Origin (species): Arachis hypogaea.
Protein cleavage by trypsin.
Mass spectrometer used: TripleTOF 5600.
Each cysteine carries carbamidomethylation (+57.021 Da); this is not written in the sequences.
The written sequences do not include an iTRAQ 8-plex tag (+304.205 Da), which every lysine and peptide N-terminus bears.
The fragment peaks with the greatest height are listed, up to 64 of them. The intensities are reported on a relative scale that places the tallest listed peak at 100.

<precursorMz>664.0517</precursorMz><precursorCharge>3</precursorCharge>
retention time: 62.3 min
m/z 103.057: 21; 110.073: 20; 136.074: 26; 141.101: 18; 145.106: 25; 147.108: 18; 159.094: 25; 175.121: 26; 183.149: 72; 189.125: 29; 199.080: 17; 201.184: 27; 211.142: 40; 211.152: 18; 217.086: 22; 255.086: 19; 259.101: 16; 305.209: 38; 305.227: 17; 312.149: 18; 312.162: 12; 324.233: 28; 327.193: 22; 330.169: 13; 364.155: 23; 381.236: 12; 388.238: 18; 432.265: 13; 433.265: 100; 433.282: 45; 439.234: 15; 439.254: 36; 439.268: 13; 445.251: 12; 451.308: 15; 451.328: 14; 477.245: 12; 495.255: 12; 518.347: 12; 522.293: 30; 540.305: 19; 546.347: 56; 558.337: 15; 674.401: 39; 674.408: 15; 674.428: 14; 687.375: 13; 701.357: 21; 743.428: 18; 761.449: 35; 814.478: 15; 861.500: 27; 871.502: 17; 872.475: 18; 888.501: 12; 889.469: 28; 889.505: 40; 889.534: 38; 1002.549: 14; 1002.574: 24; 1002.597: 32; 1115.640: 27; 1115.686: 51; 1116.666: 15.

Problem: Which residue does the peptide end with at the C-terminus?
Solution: Glycine, i.e. G.

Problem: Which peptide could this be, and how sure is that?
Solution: {"QIQSQLLPILDTFIG": 0.99}

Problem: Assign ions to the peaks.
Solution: y2 at 189.125 | internal-LDT at 330.169 | b1 at 433.265 | internal-PILD at 439.254 | internal-PILDT at 540.305 | b2 at 546.347 | b3 at 674.408 | internal-PILDTF at 687.375 | b4-H2O at 743.428 | b4 at 761.449 | b5-H2O at 871.502 | b5-NH3 at 872.475 | b5 at 889.505 | b6 at 1002.597 | b7 at 1115.686